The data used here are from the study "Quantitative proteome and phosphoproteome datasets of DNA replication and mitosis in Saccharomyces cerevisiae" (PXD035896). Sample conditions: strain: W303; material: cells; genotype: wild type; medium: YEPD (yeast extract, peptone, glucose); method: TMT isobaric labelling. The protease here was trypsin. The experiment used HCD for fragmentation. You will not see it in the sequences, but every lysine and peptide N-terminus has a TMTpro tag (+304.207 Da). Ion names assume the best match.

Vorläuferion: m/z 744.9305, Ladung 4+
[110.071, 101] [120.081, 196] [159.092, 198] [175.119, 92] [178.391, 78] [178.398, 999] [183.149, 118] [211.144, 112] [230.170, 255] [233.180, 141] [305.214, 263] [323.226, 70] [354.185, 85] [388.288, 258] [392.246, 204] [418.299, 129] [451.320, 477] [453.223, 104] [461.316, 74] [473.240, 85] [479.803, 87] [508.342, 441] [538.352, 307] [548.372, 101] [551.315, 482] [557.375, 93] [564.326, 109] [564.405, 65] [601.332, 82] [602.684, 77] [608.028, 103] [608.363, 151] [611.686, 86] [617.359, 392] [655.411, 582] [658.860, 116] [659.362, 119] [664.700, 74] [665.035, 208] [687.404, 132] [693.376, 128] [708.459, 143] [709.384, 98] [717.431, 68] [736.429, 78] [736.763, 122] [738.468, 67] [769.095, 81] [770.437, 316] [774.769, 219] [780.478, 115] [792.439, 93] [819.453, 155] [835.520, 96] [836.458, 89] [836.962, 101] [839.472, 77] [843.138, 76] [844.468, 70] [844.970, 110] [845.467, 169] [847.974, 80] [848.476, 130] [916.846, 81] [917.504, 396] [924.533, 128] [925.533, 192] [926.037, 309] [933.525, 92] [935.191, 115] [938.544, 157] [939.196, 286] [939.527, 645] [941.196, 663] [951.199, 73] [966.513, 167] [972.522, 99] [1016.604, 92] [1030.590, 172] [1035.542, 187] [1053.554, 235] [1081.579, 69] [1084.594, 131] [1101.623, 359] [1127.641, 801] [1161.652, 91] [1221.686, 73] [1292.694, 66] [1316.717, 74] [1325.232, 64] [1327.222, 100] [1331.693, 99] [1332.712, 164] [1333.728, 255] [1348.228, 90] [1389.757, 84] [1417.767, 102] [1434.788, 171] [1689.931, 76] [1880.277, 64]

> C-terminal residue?
Lysine, i.e. K.

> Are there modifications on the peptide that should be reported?
None.

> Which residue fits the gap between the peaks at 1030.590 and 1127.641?
Gap 97.051: proline (P), residue mass 97.053.

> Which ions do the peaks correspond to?
y7 (1127.641), y3 (655.411), b7 2+ (551.315), y1 (451.320), y2 (508.342), y5 (917.504), b11 3+ (617.359), b7 (1101.623), y4 (770.437), b11 2+ M+1 (926.037), cleaved tag (305.214), b15 3+ (774.769), immonium F (120.081), b11 2+ (925.533), y6 (1030.590), y11 2+ (938.544), b13 3+ (687.404), b7-NH3 (1084.594), b14 3+ M+1 (736.763), b9 2+ M+1 (659.362), b9 2+ (658.860), y8 2+ (780.478), y7 2+ (564.326), b10 (1417.767), b10 2+ (709.384), b2-NH3 (557.375), b15 2+ (1161.652), int(PLFD) (473.240), a10 (1389.757), b14 3+ (736.429), y17 3+ (839.472), b9 (1316.717), b1 (461.316)

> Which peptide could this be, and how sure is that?
RLPVSEDTNTKPLFDFGK - 99%

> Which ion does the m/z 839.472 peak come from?
For m/z 839.472, the assignment is y17 3+: the last 17 residues (LPVSEDTNTKPLFDFGK), charge 3+.

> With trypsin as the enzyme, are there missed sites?
After R1; 1 in total.